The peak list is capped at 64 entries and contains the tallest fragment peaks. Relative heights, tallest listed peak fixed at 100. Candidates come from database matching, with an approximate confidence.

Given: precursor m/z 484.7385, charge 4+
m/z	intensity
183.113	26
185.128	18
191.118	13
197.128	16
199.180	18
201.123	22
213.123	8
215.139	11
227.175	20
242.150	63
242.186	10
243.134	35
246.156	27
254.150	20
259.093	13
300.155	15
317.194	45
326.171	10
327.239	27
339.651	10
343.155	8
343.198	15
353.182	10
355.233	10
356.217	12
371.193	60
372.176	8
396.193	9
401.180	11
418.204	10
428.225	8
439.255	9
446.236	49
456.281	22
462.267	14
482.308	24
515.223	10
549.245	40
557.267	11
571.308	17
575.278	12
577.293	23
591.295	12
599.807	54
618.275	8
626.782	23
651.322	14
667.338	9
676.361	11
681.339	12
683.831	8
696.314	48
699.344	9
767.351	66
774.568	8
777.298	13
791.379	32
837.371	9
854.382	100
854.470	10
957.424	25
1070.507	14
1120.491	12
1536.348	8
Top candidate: KLEEAINREDYEEAAR 99%
Mods: none; Chemical formula: C81H130N24O31; Order not fixed by the main ion series: K1-L2, E3-A5, N7-D10, A15-R16
Annotated peaks: 246.156 = y(2) +AR; 317.194 = y(3) +A; 446.236 = y(4) +E; 575.278 = y(5) +E; 626.782 = y(10)++; 242.186 = b(2) +KL; 571.308 = b(5) +EEA; 599.807 = b(10)++; 681.339 = b(11)++ +Y; 428.225 = y(4)-H2O; 557.267 = y(5)-H2O; 591.295 = b(10)-NH3++; 372.176 = int. LEE; 401.180 = int. RED; 515.223 = int. NRED
Probable second peptide in the scan: ISAFMQDR/2 at m/z 484.24, with 201.123 = b(2); 418.204 = y(3); 549.245 = y(4); 696.314 = y(5); 767.351 = y(6); 854.382 = y(7)

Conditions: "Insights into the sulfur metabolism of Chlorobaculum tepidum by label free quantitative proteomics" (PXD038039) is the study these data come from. The sample material stems from Chlorobaculum tepidum TLS. The sample: material: whole cell lysate; time: 40 hours post incubation. The protease here was trypsin. Fragmentation type: HCD.